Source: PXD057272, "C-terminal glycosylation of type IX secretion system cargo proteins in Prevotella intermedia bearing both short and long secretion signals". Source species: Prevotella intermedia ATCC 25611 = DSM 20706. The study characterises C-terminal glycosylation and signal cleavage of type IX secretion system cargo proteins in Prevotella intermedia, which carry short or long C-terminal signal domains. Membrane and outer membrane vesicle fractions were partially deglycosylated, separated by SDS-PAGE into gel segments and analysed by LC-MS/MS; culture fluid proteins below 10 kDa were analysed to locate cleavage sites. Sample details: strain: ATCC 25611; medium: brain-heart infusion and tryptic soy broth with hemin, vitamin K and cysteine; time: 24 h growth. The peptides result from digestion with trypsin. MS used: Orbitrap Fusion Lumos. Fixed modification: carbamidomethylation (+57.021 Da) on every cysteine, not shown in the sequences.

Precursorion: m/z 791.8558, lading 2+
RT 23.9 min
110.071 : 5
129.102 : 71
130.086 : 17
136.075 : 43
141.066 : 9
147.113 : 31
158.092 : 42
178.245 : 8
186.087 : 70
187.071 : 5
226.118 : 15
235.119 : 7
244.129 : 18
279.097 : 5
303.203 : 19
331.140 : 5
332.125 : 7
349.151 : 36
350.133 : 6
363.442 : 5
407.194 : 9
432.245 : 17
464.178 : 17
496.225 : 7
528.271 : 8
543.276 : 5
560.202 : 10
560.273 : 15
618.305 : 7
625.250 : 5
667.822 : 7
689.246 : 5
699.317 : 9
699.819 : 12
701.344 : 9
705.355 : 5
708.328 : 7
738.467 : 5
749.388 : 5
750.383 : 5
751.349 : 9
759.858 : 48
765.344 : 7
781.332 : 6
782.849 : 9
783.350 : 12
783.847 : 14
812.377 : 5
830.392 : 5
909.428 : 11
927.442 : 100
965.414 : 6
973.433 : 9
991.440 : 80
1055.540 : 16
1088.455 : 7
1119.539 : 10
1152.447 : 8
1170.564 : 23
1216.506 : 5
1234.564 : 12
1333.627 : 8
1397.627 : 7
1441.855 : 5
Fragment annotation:
147.113 y1
303.203 y3
432.245 y4
618.305 y6
765.344 y7
991.440 y9
496.225 y9^2+
1119.539 y10
560.273 y10^2+
1234.564 y11
1397.627 y12
699.317 y12^2+
186.087 b2
349.151 b3
464.178 b4
129.102 y1-H2O
130.086 y1-NH3
543.276 y5-H2O
701.344 y7-CH4SO
830.392 y8-CH4SO
927.442 y9-CH4SO
973.433 y9-H2O
1055.540 y10-CH4SO
528.271 y10-CH4SO^2+
1170.564 y11-CH4SO
1333.627 y12-CH4SO
331.140 b3-H2O
332.125 b3-NH3
1216.506 b11-CH4SO
158.092 a2
759.858 precursor-CH4SO^2+
782.849 precursor-H2O^2+
783.350 precursor-NH3^2+
187.071 internal GE
244.129 internal DK
279.097 internal YD
350.133 internal AYD
407.194 internal YDK
560.202 internal PEM[Oxidation]GE
689.246 internal PEM[Oxidation]GEE
136.075 imm(Y)
699.819 y12^2+ iso1
783.847 precursor-NH3^2+ iso1
Sequence: NAYDKPEM[Oxidation]GEEGVK 0.99
Modified residues: oxidation on M8
Monoisotopic mass: 1581.6981 Da
Matched intensity: 86%
Bond coverage: 9 of 13
Precursor neutral mass: 1581.697 Da
Order not shown by the fragments: N1-A2, P6-E7, G9-E10, G12-V13